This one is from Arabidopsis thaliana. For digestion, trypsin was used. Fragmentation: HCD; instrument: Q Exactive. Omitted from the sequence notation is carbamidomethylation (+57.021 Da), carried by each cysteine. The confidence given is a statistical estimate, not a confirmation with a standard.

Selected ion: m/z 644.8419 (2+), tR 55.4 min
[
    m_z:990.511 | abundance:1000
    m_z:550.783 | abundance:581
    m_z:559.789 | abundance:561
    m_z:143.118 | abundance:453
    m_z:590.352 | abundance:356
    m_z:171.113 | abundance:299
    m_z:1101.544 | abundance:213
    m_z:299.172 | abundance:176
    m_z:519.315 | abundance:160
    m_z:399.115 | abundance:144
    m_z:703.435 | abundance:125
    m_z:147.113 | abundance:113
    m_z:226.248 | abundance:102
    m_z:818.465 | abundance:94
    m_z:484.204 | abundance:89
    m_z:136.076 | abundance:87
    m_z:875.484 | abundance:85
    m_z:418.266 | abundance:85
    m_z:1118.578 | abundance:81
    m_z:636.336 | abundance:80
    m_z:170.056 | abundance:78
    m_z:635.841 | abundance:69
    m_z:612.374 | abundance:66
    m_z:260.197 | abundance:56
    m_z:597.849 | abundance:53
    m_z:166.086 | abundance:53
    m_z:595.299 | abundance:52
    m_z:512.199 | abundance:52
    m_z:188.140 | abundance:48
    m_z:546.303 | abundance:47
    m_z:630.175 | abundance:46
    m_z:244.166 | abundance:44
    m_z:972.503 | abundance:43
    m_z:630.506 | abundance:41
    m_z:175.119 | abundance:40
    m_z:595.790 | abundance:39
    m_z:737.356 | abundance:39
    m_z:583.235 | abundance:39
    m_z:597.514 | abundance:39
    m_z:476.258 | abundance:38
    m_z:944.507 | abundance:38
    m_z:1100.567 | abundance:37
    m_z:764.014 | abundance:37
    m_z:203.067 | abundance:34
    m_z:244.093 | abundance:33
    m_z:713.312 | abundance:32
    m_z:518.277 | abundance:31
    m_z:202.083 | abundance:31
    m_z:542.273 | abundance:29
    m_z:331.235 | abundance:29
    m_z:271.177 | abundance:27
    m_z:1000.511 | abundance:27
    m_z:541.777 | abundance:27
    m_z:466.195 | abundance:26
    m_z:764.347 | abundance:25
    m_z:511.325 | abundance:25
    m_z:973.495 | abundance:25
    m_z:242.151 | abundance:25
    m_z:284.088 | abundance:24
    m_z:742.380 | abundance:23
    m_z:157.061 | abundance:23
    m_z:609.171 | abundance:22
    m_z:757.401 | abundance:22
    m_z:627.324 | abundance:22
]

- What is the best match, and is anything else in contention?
  GLQN[Deamidated]GDIATSAIK [99%]

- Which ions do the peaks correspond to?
  a2	143.12
y1	147.11
b2	171.11
internal LQ	242.15
internal QN[Deamidated]	244.09
y2	260.20
a3	271.18
b3	299.17
y3	331.24
y4	418.27
y5	519.32
y11-18^2+	550.78
y11^2+	559.79
y6	590.35
parent-18^2+	635.84
y7	703.44
y8	818.47
y9	875.48
y10-18	972.50
y10	990.51
y11-18	1100.57
y11-17	1101.54
y11	1118.58

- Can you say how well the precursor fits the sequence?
  The mass error is +1.7 ppm, as the calculated m/z is 644.8408.